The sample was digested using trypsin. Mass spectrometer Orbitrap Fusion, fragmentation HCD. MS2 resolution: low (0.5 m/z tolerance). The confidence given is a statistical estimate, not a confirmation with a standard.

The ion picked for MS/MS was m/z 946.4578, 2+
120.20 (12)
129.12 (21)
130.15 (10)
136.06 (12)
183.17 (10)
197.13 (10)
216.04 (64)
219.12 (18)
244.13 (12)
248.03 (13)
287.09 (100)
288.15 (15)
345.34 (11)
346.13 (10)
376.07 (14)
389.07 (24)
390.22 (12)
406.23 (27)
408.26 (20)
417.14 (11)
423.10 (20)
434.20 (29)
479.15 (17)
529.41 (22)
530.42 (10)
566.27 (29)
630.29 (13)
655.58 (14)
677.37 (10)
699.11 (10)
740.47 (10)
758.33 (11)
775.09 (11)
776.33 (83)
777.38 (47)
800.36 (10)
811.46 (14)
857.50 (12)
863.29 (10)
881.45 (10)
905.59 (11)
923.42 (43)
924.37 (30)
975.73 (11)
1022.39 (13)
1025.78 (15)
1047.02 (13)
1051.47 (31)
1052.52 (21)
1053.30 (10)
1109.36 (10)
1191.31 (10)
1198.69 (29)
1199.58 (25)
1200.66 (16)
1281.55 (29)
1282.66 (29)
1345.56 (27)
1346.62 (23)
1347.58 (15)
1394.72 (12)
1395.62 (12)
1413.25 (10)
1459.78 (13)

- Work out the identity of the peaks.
  248.03 -> y2, 376.07 -> y4, 479.15 -> y5, 566.27 -> y6, 776.33 -> y8, 923.42 -> y9, 1051.47 -> y10, 1198.69 -> y11, 1345.56 -> y12, 216.04 -> b2, 287.09 -> b3, 434.20 -> b4, 129.12 -> y1-H2O, 758.33 -> y8-H2O, 417.14 -> b4-NH3, 1395.62 -> b12-H2O, 406.23 -> a4, 777.38 -> y8 M+1, 924.37 -> y9 M+1, 1052.52 -> y10 M+1, 1199.58 -> y11 M+1, 1346.62 -> y12 M+1

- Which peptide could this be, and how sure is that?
  1. TNAFIM[+15.9949]FQFPLSCGATK: high

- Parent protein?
  Zona pellucida sperm-binding protein 4 (zp4.S, Q91673), residues 226 to 242; it is shared, with other genes numbering 2.